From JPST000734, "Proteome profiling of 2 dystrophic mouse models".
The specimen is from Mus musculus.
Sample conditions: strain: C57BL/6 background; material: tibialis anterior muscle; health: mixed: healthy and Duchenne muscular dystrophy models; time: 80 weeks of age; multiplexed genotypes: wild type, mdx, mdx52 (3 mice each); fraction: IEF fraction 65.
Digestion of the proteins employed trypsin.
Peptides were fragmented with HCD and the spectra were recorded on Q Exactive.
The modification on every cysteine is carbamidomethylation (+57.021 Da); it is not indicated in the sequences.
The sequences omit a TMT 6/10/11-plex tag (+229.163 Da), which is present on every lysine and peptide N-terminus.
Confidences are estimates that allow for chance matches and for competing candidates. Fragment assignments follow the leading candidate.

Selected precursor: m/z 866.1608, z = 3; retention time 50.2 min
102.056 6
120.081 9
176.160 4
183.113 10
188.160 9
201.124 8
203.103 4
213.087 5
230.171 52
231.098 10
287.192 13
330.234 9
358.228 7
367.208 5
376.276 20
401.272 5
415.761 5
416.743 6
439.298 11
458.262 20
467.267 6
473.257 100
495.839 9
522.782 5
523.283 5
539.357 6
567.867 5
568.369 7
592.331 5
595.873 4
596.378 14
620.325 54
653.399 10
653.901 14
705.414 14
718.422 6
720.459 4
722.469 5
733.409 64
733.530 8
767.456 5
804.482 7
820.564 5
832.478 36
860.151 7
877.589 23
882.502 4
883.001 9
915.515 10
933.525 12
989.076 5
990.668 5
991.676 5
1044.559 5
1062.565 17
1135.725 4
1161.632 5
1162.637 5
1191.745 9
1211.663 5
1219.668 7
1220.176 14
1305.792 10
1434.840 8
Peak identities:
* 376.28 = y1
* 733.53 = y2
* 990.67 = y5
* 495.84 = y5 2+
* 539.36 = y6 2+
* 473.26 = b2
* 415.76 = b3 2+
* 860.15 = p-H2O 3+
* 102.06 = imm(E)
* 230.17 = tag ion
* 991.68 = y5 isotope
Proposed sequence: NEKSEEEQSSASVKK - 85%; alternatively other - 15%
Mods: only the fixed ones
Bond coverage: 6 of 14
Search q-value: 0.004
Organism: Mus musculus
Neutral mass: 2595.461 Da